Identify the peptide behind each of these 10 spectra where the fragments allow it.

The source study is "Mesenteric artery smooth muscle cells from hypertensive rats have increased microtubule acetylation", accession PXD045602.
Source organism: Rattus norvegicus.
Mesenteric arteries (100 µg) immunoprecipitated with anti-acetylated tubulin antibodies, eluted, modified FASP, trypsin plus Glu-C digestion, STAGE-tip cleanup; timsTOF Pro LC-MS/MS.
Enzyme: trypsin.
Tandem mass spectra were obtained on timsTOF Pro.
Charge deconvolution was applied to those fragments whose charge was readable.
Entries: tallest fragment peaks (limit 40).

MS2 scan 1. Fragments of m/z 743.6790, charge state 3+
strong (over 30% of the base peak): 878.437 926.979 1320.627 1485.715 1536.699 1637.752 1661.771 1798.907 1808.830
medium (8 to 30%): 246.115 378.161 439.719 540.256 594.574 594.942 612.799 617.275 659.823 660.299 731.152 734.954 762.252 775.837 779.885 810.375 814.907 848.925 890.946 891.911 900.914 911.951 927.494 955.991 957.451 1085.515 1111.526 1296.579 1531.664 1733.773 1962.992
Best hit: FSWFIDDVEVHTAQTHAPE - 0.45
Peak identities: 659.823: y(12)^2, 1661.771: y(15), 1808.830: y(16), 957.451: b(16)^2, 1531.664: y(14)-NH3

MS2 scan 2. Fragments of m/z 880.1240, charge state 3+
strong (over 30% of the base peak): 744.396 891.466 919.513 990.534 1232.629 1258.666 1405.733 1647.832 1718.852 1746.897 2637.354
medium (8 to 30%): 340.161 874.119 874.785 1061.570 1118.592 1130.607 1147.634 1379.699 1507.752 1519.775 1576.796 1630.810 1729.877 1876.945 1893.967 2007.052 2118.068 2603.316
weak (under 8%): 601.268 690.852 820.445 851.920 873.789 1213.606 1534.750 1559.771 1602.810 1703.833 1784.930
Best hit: VIGIHWGGVPNEFNGAVFINENVR - 0.90
PTMs: none | Molecular formula: C121H180N34O33 | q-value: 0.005 | Protein: Glutamyl endopeptidase (sspA, P0C1U8) | Peptide ends: one end was not made by the enzyme | Order not shown by the fragments: V1-I2, G3-G8, P10-N11, I19-R24
Peak identities: 744.396: y(6), 891.466: y(7), 990.534: y(8), 1061.570: y(9), 1118.592: y(10), 1232.629: y(11), 1379.699: y(12), 1213.606: y(22)^2, 820.445: b(8), 919.513: b(9), 1130.607: b(11), 1559.771: b(15)-H2O, 1630.810: b(16)-H2O, 1729.877: b(17)-H2O, 1876.945: b(18)-H2O, 874.119: precursor-H2O^3

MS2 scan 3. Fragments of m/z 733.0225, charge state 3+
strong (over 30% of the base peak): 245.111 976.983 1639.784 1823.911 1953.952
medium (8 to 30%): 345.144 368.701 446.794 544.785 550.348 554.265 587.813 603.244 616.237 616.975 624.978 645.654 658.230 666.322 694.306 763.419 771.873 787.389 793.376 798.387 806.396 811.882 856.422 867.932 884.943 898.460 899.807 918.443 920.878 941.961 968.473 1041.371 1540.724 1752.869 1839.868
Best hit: HLNDDVVKIDFEDVIAEPE - 0.85
PTMs: none | Molecular formula: C97H149N23O35 | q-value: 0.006 | Protein: Caveolin-1 (Cav1, P41350) | Peptide ends: one end was not made by the enzyme | Order not shown by the fragments: H1-V6, K8-D13, P18-E19
Peak identities: 245.111: y(2), 694.306: b(6), 793.376: b(7), 1540.724: b(13), 1639.784: b(14), 1752.869: b(15), 1823.911: b(16), 976.983: b(17)^2, 811.882: b(14)-NH3^2, 867.932: b(15)-H2O^2, 968.473: b(17)-NH3^2

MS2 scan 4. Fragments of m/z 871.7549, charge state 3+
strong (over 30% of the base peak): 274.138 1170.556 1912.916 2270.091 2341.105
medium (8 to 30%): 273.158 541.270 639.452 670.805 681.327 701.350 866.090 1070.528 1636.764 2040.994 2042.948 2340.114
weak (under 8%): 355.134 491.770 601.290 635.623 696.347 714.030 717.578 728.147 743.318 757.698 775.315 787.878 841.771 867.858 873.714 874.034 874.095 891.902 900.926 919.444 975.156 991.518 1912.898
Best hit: HQITDTTNGHYAPVTYIQVEAPTG - 0.60
Peak identities: 274.138: y(3), 701.350: y(7), 1636.764: b(15), 1912.916: b(17), 2040.994: b(18), 1070.528: b(19)^2, 2340.114: b(21), 1170.556: b(21)^2, 891.902: b(16)-NH3^2, 866.090: precursor-NH3^3

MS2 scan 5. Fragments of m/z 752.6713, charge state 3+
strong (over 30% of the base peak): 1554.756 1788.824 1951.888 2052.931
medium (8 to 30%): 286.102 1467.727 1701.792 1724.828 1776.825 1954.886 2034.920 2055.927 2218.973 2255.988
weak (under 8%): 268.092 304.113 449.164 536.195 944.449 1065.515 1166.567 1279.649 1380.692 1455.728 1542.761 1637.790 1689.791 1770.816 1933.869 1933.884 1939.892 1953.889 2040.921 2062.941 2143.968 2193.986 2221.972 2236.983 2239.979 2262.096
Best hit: DSTYSDTSPPAREEGMVERK picked at isotope +1 - 0.60
Peak identities: 1701.792: y(15), 1788.824: y(16), 1951.888: y(17), 2052.931: y(18), 1380.692: y(12)-H2O, 1770.816: y(16)-H2O, 1933.884: y(17)-H2O, 2034.920: y(18)-H2O, 286.102: b(3)-H2O, 536.195: b(5)-H2O

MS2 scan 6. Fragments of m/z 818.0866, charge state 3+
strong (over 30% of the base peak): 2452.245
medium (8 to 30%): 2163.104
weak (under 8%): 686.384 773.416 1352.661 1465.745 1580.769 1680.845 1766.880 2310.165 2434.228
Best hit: AAFPTTKTYFSHIDVSPGSAQVK - 0.90
PTMs: none | Molecular formula: C112H170N28O34 | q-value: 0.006 | Peptide ends: one end was not made by the enzyme | Order not shown by the fragments: P4-H12, P17-K23
Peak identities: 686.384: y(7), 773.416: y(8), 2163.104: y(20), 2310.165: y(21), 1352.661: b(12), 1465.745: b(13), 1580.769: b(14), 1766.880: b(16), 2452.245: precursor

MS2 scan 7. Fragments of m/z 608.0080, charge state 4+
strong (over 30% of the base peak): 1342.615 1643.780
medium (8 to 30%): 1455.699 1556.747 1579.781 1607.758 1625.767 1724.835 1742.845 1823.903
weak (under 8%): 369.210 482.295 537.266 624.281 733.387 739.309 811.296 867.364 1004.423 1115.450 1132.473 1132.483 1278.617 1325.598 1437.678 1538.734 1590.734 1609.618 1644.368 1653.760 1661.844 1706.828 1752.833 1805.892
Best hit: GEAM[+15.9949]QYDLSTTGGNSGSPVFNEK + an aluminium ion in place of three protons (+23.958 Da) (site open) - 0.25
Peak identities: 537.266: y(4), 733.387: y(6), 867.364: y(17)^2, 1609.618: b(16), 1004.423: y(19)-NH3^2

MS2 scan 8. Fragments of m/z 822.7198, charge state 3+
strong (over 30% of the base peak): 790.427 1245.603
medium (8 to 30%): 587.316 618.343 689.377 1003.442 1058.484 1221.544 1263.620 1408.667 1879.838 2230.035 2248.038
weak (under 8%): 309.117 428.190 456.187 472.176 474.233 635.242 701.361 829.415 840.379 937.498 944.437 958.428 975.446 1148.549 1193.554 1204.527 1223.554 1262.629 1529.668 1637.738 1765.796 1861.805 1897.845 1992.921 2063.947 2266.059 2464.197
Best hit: AFPSAINQDNYPN[-17.0265]GGFTAEQITK - 0.70
Peak identities: 618.343: y(5), 689.377: y(6), 790.427: y(7), 937.498: y(8), 1148.549: y(11), 1245.603: y(12), 1408.667: y(13), 1637.738: y(15), 1765.796: y(16), 1879.838: y(17), 1992.921: y(18), 2063.947: y(19), 2248.038: y(21), 474.233: b(5), 587.316: b(6), 701.361: b(7), 829.415: b(8), 944.437: b(9), 1058.484: b(10), 1221.544: b(11), 1529.668: b(15), 2230.035: y(21)-H2O, 1204.527: b(11)-NH3, 1193.554: a(11), 309.117: int. PN[-17.0265]GG, 456.187: int. PN[-17.0265]GGF, 472.176: int. NQDN

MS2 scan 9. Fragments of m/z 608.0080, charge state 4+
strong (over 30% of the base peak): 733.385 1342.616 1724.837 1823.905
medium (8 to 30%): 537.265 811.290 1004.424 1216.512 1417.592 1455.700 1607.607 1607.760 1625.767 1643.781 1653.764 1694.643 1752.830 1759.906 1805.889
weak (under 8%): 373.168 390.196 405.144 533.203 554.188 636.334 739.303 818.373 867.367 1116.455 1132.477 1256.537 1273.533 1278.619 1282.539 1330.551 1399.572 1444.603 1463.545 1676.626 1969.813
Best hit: none found

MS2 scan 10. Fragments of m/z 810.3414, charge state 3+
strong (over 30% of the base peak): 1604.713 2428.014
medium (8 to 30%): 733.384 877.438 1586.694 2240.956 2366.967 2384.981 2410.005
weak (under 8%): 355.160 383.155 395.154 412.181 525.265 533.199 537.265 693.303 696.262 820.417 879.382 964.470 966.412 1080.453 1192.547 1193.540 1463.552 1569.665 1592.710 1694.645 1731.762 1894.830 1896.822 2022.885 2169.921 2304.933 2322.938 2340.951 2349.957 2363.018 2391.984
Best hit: GEAM[+15.9949]QYDLSTTGGNSGSPVFNEK and an aluminium ion in place of three protons (+23.958 Da), position not fixed by the fragments - 0.40
Peak identities: 537.265: y(4), 733.384: y(6), 820.417: y(7), 877.438: y(8), 964.470: y(9), 1192.547: y(12), 1896.822: y(18), 533.199: b(5), 696.262: b(6), 1193.540: y(12)+i